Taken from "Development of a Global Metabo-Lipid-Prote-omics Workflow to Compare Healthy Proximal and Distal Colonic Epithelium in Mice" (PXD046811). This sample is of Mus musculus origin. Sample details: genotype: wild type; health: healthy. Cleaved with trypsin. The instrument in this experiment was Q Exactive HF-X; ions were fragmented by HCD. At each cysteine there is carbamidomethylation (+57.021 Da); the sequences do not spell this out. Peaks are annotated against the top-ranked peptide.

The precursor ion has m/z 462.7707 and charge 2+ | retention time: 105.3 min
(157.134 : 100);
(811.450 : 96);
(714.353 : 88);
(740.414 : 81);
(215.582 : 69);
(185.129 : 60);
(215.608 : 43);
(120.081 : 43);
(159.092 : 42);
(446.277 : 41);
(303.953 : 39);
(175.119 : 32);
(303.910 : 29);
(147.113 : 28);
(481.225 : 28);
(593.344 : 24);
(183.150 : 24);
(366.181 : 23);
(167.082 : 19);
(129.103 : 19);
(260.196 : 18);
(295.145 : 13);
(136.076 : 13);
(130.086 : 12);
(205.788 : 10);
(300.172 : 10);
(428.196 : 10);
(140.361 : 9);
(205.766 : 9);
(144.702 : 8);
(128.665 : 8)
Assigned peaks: y1 at 147.113, y2 at 260.196, y3 at 446.277, y4 at 593.344, y5 at 740.414, y6 at 811.450, b2 at 185.129, y1-H2O at 129.103, y1-NH3 at 130.086, a2 at 157.134, int. FF at 295.145, int. WL at 300.172, int. AFF at 366.181, int. FFW at 481.225, Imm-F at 120.081, Imm-W at 159.092
Match: IAFFWLK
ID confidence: 99%
Modified residues: none
Formula: C50H69N9O8
Precursor mass error: -0.1 ppm
Matched intensity: 61%
Cleavages seen: 6 of 6
Taxon: Mus musculus
Measured neutral mass: 923.527 Da
Residues the ladder does not order: none